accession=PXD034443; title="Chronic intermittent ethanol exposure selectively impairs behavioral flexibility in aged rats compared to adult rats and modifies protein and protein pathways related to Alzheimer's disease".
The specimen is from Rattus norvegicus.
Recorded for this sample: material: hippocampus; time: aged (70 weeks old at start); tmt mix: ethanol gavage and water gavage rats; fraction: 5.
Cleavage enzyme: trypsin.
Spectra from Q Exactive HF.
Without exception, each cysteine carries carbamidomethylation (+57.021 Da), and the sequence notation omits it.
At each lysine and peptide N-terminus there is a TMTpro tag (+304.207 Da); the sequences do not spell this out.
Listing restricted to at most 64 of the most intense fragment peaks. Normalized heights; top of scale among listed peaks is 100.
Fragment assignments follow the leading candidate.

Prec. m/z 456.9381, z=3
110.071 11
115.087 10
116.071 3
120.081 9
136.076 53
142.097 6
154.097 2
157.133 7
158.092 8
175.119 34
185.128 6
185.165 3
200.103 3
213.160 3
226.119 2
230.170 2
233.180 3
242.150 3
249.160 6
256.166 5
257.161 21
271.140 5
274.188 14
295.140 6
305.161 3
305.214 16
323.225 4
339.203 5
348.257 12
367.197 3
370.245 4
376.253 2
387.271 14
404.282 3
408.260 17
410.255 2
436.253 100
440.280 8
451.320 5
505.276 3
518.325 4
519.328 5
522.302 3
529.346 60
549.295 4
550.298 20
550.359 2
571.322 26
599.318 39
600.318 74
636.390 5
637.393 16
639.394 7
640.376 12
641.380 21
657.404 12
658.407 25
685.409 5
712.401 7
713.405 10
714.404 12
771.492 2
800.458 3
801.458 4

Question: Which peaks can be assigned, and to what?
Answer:
y1+ +R 175.119
y2+ +V 274.188
y3+ +I 387.271
y5+ +AA 529.346
y6+ +Q 657.404
b1+ +M 436.253
b2+ +Y 599.318
b3+ +L 712.401
y1-NH3+ 158.092
y2-NH3+ 257.161
y3-NH3+ 370.245
y6-NH3+ 640.376
a1+ 408.260
a2+ 571.322
int. AI-CO 157.133
int. AI 185.128
int. IV-CO 185.165
int. QA 200.103
int. IV 213.160
int. LQ 242.150
int. AAI 256.166
int. QAA 271.140
immonium Y 136.076
intact tag 305.214

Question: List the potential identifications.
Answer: MYLQAAIVR (99%)

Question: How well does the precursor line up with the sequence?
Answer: The calculated m/z comes out at 456.9379, for an error of +0.4 ppm.

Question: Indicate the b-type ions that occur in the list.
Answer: b1, b2 and b3.

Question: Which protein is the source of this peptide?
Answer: Cullin 2 (Cul2, D4A0H4), residues 678 to 686.